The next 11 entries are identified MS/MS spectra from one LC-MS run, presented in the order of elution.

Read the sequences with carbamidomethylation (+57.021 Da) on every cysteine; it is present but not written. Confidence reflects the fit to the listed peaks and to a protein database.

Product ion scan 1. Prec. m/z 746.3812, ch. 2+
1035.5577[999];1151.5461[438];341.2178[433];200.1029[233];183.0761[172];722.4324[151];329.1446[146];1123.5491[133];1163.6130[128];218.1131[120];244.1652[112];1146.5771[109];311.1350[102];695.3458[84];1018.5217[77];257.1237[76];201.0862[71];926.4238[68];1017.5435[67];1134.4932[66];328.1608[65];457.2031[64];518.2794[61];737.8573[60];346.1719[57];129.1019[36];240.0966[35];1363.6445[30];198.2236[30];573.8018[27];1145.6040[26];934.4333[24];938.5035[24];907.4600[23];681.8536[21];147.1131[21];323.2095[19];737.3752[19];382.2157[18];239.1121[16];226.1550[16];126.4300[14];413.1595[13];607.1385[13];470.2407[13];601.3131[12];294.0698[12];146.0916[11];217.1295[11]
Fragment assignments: 147.1131 (y1), 244.1652 (y2), 341.2178 (y3), 722.4324 (y6), 938.5035 (y8), 1035.5577 (y9), 518.2794 (y9++), 1163.6130 (y10), 681.8536 (y12++), 201.0862 (b2), 329.1446 (b3), 457.2031 (b4), 926.4238 (b8), 1151.5461 (b10), 129.1019 (y1-H2O), 226.1550 (y2-H2O), 323.2095 (y3-H2O), 1017.5435 (y9-H2O), 1018.5217 (y9-NH3), 1145.6040 (y10-H2O), 1146.5771 (y10-NH3), 573.8018 (y10-NH3++), 183.0761 (b2-H2O), 311.1350 (b3-H2O), 1123.5491 (a10), 737.3752 (precursor-H2O++), 200.1029 (internal-AQ), 257.1237 (internal-QQ), 328.1608 (internal-AQQ), 382.2157 (internal-RPQ), 695.3458 (internal-PTDRPQ)
Best match: [Acetyl]-SAQQPTDRPQPPK
Estimated confidence: very high
Modified residues: acetylation on the N-terminus
Molecular formula: C63H102N20O22
Cleavages seen: 10 of 12
Organism: Sordaria macrospora

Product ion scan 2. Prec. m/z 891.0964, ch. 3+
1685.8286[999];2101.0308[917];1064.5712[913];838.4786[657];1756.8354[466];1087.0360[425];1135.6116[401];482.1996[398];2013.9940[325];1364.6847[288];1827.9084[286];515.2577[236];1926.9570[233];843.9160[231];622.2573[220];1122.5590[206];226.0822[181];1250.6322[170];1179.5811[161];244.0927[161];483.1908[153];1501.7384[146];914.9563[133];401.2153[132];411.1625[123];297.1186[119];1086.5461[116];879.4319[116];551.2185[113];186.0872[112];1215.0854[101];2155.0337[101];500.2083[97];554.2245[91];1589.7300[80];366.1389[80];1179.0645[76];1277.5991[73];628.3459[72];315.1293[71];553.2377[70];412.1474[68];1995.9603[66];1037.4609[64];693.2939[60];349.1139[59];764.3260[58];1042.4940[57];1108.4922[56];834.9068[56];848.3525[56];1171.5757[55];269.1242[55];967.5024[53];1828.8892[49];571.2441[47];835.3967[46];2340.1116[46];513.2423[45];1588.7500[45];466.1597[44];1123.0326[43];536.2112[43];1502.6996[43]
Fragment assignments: 401.2153 (y3), 515.2577 (y4), 628.3459 (y5), 838.4786 (y7), 967.5024 (y8), 1064.5712 (y9), 1135.6116 (y10), 1250.6322 (y11), 1364.6847 (y12), 1501.7384 (y13), 1588.7500 (y14), 1685.8286 (y15), 1756.8354 (y16), 1827.9084 (y17), 1926.9570 (y18), 2013.9940 (y19), 2101.0308 (y20), 1086.5461 (y21++), 1179.0645 (y23++), 244.0927 (b2), 315.1293 (b3), 500.2083 (b5), 571.2441 (b6), 834.9068 (y15-NH3++), 1995.9603 (y19-H2O), 1042.4940 (y20-NH3++), 2155.0337 (y21-NH3), 2340.1116 (y23-NH3), 226.0822 (b2-H2O), 297.1186 (b3-H2O), 411.1625 (b4-H2O), 412.1474 (b4-NH3), 482.1996 (b5-H2O), 483.1908 (b5-NH3), 553.2377 (b6-H2O), 554.2245 (b6-NH3), 186.0872 (internal-NA), 551.2185 (internal-PSHND), 622.2573 (internal-PSHNDA)
Best match: ENANAASSVAAPSHNDAPEPLINPER
Estimated confidence: very high
Modified residues: none
Molecular formula: C111H175N35O42
Cleavages seen: 20 of 25
Organism: Sordaria macrospora

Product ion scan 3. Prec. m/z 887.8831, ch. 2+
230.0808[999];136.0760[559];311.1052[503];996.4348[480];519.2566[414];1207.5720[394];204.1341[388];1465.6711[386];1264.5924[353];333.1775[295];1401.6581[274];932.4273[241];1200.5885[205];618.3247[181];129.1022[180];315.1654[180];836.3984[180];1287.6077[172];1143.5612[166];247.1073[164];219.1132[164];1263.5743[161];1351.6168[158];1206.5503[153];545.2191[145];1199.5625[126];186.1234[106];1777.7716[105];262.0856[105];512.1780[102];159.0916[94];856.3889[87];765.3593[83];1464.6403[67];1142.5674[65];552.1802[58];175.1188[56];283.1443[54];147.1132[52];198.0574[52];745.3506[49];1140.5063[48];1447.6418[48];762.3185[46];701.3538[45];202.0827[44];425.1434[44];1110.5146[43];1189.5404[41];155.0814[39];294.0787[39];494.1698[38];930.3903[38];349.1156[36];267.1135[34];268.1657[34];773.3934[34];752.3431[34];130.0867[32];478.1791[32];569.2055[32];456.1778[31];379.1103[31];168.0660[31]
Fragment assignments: 147.1132 (y1), 204.1341 (y2), 333.1775 (y3), 519.2566 (y4), 618.3247 (y5), 765.3593 (y6), 836.3984 (y7), 996.4348 (y8), 1206.5503 (y10), 1263.5743 (y11), 1464.6403 (y13), 311.1052 (b2), 425.1434 (b3), 512.1780 (b4), 569.2055 (b5), 129.1022 (y1-H2O), 130.0867 (y1-NH3), 186.1234 (y2-H2O), 315.1654 (y3-H2O), 932.4273 (y8-CH4SO), 1142.5674 (y10-CH4SO), 1189.5404 (y10-NH3), 1447.6418 (y13-NH3), 247.1073 (b2-CH4SO), 494.1698 (b4-H2O), 552.1802 (b5-NH3), 762.3185 (b7-NH3), 155.0814 (internal-GP), 202.0827 (internal-NS), 262.0856 (internal-M[Oxidation]N), 268.1657 (internal-GPI), 349.1156 (internal-M[Oxidation]NS), 379.1103 (internal-CAM[Oxidation]), 478.1791 (internal-CAM[Oxidation]V), 136.0760 (Imm-Y), 159.0916 (Imm-W)
Best match: YM[Oxidation]NSGPICAM[Oxidation]VWEGK
Estimated confidence: very high
Modified residues: oxidation on M2 and oxidation on M10
Molecular formula: C76H115N19O24S3
Cleavages seen: 12 of 14
Organism: Sordaria macrospora

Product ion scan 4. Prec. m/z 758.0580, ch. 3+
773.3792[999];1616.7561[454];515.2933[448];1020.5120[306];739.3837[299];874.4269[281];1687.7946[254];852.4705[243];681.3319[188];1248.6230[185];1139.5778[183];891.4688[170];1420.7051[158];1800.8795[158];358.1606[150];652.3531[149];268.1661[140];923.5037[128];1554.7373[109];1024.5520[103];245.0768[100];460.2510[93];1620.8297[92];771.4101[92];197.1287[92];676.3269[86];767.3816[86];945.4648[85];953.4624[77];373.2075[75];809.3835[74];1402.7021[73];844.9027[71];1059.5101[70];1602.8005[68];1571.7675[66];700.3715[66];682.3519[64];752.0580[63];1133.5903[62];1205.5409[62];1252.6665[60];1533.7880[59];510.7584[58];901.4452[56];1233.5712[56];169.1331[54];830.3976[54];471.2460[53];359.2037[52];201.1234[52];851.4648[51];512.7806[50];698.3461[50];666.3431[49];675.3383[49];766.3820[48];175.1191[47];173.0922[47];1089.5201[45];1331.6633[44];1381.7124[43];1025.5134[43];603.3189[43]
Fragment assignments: 175.1191 (y1), 515.2933 (y5), 652.3531 (y6), 739.3837 (y7), 852.4705 (y8), 923.5037 (y9), 1024.5520 (y10), 512.7806 (y10++), 1139.5778 (y11), 1252.6665 (y12), 1381.7124 (y13), 681.3319 (b7), 891.4688 (b9), 1020.5120 (b10), 510.7584 (b10++), 1133.5903 (b11), 1248.6230 (b12), 675.3383 (b13++), 1420.7051 (b14), 1533.7880 (b15), 1620.8297 (b16), 682.3519 (y13-H2O++), 1331.6633 (b13-H2O), 1402.7021 (b14-H2O), 1602.8005 (b16-H2O), 752.0580 (precursor-H2O+++), 173.0922 (internal-TA), 201.1234 (internal-LS), 268.1661 (internal-GPI), 373.2075 (internal-TALS)
Best match: [Gln->pyro-Glu]-QRAPTSGPIELDTALSHPGSVR
Estimated confidence: very high
Modified residues: cyclisation to pyroglutamate on the N-terminus
Molecular formula: C97H158N30O33
Cleavages seen: 11 of 21
Organism: Sordaria macrospora
Apparently also in the isolation window: EDLLLAPADKDHWYGGVQSR, charge 3, m/z 757.38; its peaks: 245.0768 (b2), 358.1606 (b3), 471.2460 (b4), 603.3189 (y6), 766.3820 (y7), 1089.5201 (y9)

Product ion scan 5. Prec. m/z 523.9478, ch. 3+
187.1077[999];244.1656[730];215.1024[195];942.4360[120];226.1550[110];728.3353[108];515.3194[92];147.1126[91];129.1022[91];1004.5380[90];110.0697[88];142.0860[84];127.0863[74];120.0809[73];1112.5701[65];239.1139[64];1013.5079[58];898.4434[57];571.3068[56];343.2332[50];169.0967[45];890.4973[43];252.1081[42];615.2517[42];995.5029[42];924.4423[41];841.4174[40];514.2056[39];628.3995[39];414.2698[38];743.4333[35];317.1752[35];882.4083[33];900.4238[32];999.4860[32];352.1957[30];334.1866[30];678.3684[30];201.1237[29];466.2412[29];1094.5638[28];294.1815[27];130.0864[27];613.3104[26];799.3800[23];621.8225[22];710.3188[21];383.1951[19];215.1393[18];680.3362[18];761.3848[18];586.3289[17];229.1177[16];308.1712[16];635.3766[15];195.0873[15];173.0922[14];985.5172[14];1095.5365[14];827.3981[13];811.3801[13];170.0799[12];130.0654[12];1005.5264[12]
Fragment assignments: 147.1126 (y1), 244.1656 (y2), 343.2332 (y3), 414.2698 (y4), 515.3194 (y5), 628.3995 (y6), 743.4333 (y7), 890.4973 (y8), 1004.5380 (y9), 571.3068 (y10++), 621.8225 (y11++), 678.3684 (y12++), 215.1024 (b2), 680.3362 (b6), 827.3981 (b7), 942.4360 (b8), 129.1022 (y1-H2O), 130.0864 (y1-NH3), 226.1550 (y2-H2O), 613.3104 (y11-NH3++), 187.1077 (a2), 173.0922 (internal-TA), 201.1237 (internal-DI-CO), 215.1393 (internal-LT), 229.1177 (internal-DI), 239.1139 (internal-TH), 252.1081 (internal-HN), 334.1866 (internal-LTH-H2O), 352.1957 (internal-LTH), 466.2412 (internal-LTHN), 514.2056 (internal-HNFD), 110.0697 (Imm-H), 120.0809 (Imm-F)
Best match: DVLTHNFDITAVPK
Estimated confidence: very high
Modified residues: none
Molecular formula: C71H112N18O22
Cleavages seen: 12 of 13
Organism: Sordaria macrospora

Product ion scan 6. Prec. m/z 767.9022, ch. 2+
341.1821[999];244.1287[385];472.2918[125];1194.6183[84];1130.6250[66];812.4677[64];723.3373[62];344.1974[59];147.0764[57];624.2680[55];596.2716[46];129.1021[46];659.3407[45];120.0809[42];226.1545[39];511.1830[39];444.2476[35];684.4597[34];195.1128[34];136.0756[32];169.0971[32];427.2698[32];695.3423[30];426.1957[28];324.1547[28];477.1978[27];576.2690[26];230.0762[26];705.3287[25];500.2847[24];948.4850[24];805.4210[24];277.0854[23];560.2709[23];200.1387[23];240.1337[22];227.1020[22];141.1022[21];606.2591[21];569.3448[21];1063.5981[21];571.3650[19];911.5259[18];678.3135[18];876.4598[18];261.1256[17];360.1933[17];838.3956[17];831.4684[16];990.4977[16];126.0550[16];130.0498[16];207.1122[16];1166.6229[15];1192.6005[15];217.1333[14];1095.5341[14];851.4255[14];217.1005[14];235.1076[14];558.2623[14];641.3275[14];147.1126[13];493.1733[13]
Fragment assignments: 147.0764 (y1), 244.1287 (y2), 341.1821 (y3), 812.4677 (y7), 911.5259 (y8), 235.1076 (b2), 511.1830 (b4), 624.2680 (b5), 723.3373 (b6), 851.4255 (b7), 948.4850 (b8), 1194.6183 (b10), 130.0498 (y1-NH3), 227.1020 (y2-NH3), 324.1547 (y3-NH3), 493.1733 (b4-H2O), 560.2709 (b5-CH4SO), 606.2591 (b5-H2O), 659.3407 (b6-CH4SO), 705.3287 (b6-H2O), 1130.6250 (b10-CH4SO), 207.1122 (a2), 596.2716 (a5), 695.3423 (a6), 1166.6229 (a10), 195.1128 (internal-PP), 226.1545 (internal-KP), 261.1256 (internal-M[Oxidation]L), 277.0854 (internal-EM[Oxidation]), 344.1974 (internal-PFV), 360.1933 (internal-M[Oxidation]LV), 472.2918 (internal-VKPF), 477.1978 (internal-SEM[Oxidation]L), 120.0809 (Imm-F)
Best match: FSEM[Oxidation]LVKPFVPPQ
Estimated confidence: very high
Modified residues: oxidation on M4
Molecular formula: C73H111N15O19S
Cleavages seen: 9 of 12
Organism: Sordaria macrospora

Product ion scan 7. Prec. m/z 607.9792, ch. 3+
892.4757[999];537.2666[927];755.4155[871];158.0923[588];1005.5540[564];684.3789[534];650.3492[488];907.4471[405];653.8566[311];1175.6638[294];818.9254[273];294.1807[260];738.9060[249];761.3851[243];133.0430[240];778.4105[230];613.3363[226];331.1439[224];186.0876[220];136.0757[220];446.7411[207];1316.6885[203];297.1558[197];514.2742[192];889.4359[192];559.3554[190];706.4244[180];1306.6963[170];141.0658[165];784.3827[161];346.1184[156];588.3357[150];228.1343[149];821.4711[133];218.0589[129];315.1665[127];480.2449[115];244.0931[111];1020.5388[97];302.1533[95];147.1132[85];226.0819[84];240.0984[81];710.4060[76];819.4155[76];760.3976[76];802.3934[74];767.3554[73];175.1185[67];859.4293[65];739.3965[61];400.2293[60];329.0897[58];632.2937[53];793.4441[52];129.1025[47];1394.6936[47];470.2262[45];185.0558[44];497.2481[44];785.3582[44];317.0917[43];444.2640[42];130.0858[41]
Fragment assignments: 175.1185 (y1), 400.2293 (y4), 514.2742 (y5), 613.3363 (y6), 684.3789 (y7), 755.4155 (y8), 892.4757 (y9), 446.7411 (y9++), 1005.5540 (y10), 1175.6638 (y12), 588.3357 (y12++), 1306.6963 (y13), 653.8566 (y13++), 738.9060 (y15++), 818.9254 (y16++), 186.0876 (b2), 346.1184 (b3), 497.2481 (y5-NH3), 329.0897 (b3-NH3), 158.0923 (a2), 218.0589 (internal-CG), 302.1533 (internal-GLM), 331.1439 (internal-CGL), 133.0430 (Imm-C(cam))
Best match: NACGLMGLLHAAVNGPAR
Estimated confidence: very high
Modified residues: only the fixed ones
Molecular formula: C76H128N26O22S2
Cleavages seen: 12 of 17
Organism: Sordaria macrospora
Apparently also in the isolation window: INSIGSETLEQIGGEFK, charge 3, m/z 607.98; its peaks: 147.1132 (y1), 228.1343 (b2), 294.1807 (y2), 315.1665 (b3), 480.2449 (y4), 537.2666 (y5), 650.3492 (y6), 778.4105 (y7), 802.3934 (b8), 907.4471 (y8), 1020.5388 (y9)

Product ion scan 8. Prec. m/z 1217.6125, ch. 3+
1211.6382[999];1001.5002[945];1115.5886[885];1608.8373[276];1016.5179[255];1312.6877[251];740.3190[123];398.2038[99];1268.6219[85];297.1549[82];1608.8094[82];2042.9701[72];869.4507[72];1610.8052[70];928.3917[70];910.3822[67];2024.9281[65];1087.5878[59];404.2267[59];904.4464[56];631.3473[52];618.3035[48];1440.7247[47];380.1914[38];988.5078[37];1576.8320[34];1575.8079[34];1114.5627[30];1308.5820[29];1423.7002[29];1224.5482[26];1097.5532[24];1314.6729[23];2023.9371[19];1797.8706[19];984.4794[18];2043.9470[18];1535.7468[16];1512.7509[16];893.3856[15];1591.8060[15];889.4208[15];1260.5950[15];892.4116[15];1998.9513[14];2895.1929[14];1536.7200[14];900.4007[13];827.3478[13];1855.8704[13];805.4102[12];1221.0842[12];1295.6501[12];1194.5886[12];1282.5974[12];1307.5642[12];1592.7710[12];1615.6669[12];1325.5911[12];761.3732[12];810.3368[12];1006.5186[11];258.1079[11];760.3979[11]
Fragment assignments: 404.2267 (y4), 631.3473 (y6), 760.3979 (y7), 904.4464 (y9), 1001.5002 (y10), 1211.6382 (y12), 1312.6877 (y13), 1440.7247 (y14), 1608.8373 (y16), 1268.6219 (y25++), 869.4507 (b7), 1016.5179 (b8), 1115.5886 (b9), 2042.9701 (b18), 984.4794 (y10-NH3), 1097.5532 (y11-NH3), 1295.6501 (y13-NH3), 1423.7002 (y14-NH3), 1591.8060 (y16-NH3), 1608.8094 (b14-NH3), 1260.5950 (b23-NH3++), 1087.5878 (a9), 258.1079 (internal-QE), 297.1549 (internal-PAQ), 398.2038 (internal-TPAQ)
Best match: LIQETFHFVPPTTNNDSTPAQTPLPGSENLGTAR
Estimated confidence: high
Modified residues: none
Molecular formula: C160H248N44O54
Cleavages seen: 12 of 33
Organism: Sordaria macrospora

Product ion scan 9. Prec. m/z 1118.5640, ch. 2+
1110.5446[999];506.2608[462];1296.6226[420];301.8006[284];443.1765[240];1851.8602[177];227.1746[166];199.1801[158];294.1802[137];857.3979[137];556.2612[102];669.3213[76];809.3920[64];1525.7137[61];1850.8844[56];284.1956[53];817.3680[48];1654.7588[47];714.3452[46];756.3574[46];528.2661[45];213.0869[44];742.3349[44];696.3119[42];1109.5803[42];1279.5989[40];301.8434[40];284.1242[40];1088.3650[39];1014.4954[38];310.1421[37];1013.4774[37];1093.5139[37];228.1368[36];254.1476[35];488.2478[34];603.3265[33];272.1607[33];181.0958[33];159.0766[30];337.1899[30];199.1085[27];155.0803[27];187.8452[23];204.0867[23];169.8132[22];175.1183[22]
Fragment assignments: 294.1802 (y2), 506.2608 (y4), 669.3213 (y5), 756.3574 (y6), 857.3979 (y7), 1110.5446 (y10), 1296.6226 (y11), 1851.8602 (y16), 227.1746 (b2), 284.1956 (b3), 488.2478 (y4-H2O), 1093.5139 (y10-NH3), 1279.5989 (y11-NH3), 809.3920 (b8-H2O), 199.1801 (a2), 155.0803 (internal-PG), 159.0766 (internal-GT), 181.0958 (internal-TP-H2O), 199.1085 (internal-TP), 213.0869 (internal-PD), 254.1476 (internal-PGV), 272.1607 (internal-LGT), 443.1765 (internal-PTED), 556.2612 (internal-PTEDI), 742.3349 (internal-PTEDIW)
Best match: LLGTPTEDIWPGVTSYPDFK
Estimated confidence: very high
Modified residues: none
Molecular formula: C105H154N22O32
Cleavages seen: 10 of 19
Organism: Sordaria macrospora

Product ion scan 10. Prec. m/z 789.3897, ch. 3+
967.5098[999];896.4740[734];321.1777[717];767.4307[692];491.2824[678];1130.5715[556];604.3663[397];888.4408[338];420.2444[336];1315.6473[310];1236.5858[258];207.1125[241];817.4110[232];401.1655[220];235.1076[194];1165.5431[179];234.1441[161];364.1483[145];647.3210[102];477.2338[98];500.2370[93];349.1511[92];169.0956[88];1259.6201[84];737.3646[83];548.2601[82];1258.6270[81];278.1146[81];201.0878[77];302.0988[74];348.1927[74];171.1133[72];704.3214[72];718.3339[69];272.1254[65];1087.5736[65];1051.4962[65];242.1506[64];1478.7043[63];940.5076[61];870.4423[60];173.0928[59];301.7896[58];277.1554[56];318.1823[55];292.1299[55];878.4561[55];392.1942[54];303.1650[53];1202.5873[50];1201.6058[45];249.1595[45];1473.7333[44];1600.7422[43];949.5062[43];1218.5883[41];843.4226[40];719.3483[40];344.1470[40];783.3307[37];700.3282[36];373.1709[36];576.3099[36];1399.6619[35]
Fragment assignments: 234.1441 (y2), 321.1777 (y3), 420.2444 (y4), 491.2824 (y5), 604.3663 (y6), 767.4307 (y7), 896.4740 (y8), 967.5098 (y9), 1130.5715 (y10), 1201.6058 (y11), 1258.6270 (y12), 1315.6473 (y13), 1478.7043 (y14), 272.1254 (b3), 401.1655 (b4), 500.2370 (b5), 704.3214 (b7), 817.4110 (b8), 888.4408 (b9), 1051.4962 (b10), 1165.5431 (b12), 1236.5858 (b13), 1399.6619 (b14), 303.1650 (y3-H2O), 878.4561 (y8-H2O), 949.5062 (y9-H2O), 870.4423 (b9-H2O), 1218.5883 (b13-H2O), 373.1709 (a4), 171.1133 (internal-GL), 173.0928 (internal-AE-CO), 201.0878 (internal-AE), 207.1125 (internal-AY-CO), 235.1076 (internal-AY), 242.1506 (internal-GLA), 249.1595 (internal-YI-CO), 277.1554 (internal-YI), 278.1146 (internal-YGG), 292.1299 (internal-AYG), 302.0988 (internal-GDE), 318.1823 (internal-FGL), 344.1470 (internal-DEV), 348.1927 (internal-LAY), 349.1511 (internal-AYGG), 364.1483 (internal-YAE), 477.2338 (internal-AEYI), 1259.6201 (y12 iso1)
Best match: VGDEVFGLAYGGAYAEYIAVSSK
Estimated confidence: very high
Modified residues: none
Molecular formula: C109H160N24O35
Cleavages seen: 18 of 22
Organism: Sordaria macrospora

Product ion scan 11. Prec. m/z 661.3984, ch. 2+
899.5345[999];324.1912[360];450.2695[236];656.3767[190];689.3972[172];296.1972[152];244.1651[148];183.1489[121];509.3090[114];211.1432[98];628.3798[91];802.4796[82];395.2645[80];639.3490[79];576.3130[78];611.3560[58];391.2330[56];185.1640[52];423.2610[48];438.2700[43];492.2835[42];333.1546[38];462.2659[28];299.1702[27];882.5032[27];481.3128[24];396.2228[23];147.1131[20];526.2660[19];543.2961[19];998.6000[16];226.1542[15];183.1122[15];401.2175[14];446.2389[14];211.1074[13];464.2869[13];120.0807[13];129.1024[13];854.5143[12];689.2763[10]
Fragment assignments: 147.1131 (y1), 244.1651 (y2), 391.2330 (y3), 462.2659 (y4), 576.3130 (y5), 689.3972 (y6), 802.4796 (y7), 899.5345 (y8), 450.2695 (y8++), 998.6000 (y9), 211.1074 (b2), 324.1912 (b3), 423.2610 (b4), 129.1024 (y1-H2O), 226.1542 (y2-H2O), 882.5032 (y8-NH3), 183.1122 (a2), 296.1972 (a3), 395.2645 (a4), 183.1489 (internal-PL-CO), 211.1432 (internal-PL), 299.1702 (internal-LNA), 333.1546 (internal-NAF), 438.2700 (internal-PLLN), 446.2389 (internal-LNAF), 509.3090 (internal-PLLNA), 656.3767 (internal-PLLNAF), 120.0807 (Imm-F)
Best match: [Gln->pyro-Glu]-QVIVPLLNAFPK
Estimated confidence: very high
Modified residues: cyclisation to pyroglutamate on the N-terminus
Molecular formula: C65H104N14O15
Cleavages seen: 10 of 11
Organism: Sordaria macrospora

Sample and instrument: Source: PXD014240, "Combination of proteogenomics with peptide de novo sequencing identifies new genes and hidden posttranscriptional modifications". The sample is from Sordaria macrospora. Recorded for this sample: strain: R19027 (wild type); genotype: wild type; genome: PRJNA391581; material: mycelium; time: 7 days; medium: BMM liquid medium; method: trypsin digestion, pH 8. The protease used was trypsin.